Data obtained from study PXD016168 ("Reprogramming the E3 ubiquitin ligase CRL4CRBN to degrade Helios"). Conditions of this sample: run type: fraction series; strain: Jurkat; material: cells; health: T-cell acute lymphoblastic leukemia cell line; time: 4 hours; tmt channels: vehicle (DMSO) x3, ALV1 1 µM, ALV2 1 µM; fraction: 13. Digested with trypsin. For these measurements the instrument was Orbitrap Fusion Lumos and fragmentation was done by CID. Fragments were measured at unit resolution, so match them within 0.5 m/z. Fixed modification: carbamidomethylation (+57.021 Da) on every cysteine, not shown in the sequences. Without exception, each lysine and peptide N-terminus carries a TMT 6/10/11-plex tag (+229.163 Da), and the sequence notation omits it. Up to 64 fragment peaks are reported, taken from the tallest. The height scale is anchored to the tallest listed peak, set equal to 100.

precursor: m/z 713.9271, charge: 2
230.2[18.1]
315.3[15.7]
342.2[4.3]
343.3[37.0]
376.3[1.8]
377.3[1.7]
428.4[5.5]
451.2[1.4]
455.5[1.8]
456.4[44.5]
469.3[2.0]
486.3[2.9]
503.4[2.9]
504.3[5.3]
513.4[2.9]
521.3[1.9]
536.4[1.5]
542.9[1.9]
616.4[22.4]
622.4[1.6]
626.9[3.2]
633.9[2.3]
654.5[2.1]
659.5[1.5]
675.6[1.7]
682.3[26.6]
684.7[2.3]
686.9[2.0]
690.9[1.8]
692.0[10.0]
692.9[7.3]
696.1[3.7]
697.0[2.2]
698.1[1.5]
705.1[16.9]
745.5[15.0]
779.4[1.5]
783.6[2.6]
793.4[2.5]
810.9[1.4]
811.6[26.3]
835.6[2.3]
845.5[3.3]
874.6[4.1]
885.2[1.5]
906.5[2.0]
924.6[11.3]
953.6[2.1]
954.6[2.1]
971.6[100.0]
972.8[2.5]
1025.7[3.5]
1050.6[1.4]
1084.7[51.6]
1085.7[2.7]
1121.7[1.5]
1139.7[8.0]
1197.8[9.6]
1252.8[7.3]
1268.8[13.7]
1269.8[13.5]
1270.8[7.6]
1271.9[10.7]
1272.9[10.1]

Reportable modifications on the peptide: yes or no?
No, nothing to report.

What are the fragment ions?
* 503.4 = y4
* 616.4 = y5
* 745.5 = y6
* 874.6 = y7
* 971.6 = y8
* 1084.7 = y9
* 343.3 = b1
* 456.4 = b2
* 811.6 = b5
* 924.6 = b6
* 1025.7 = b7
* 1139.7 = b8
* 1252.8 = b9
* 953.6 = y8-H2O
* 954.6 = y8-NH3
* 793.4 = b5-H2O
* 1121.7 = b8-H2O
* 315.3 = a1
* 428.4 = a2
* 654.5 = a4
* 783.6 = a5
* 705.1 = parent-H2O++
* 972.8 = y8 iso1
* 1085.7 = y9 iso1

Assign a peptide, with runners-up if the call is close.
1. ILPEEITNLR - 0.99

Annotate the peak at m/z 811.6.
For m/z 811.6, the assignment is b5: the first 5 residues (ILPEE), charge 1+.

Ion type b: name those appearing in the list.
b1, b2, b5, b6, b7, b8 and b9.

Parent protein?
Leucine-rich repeat-containing protein 40 (LRRC40, Q9H9A6), residues 142 to 151.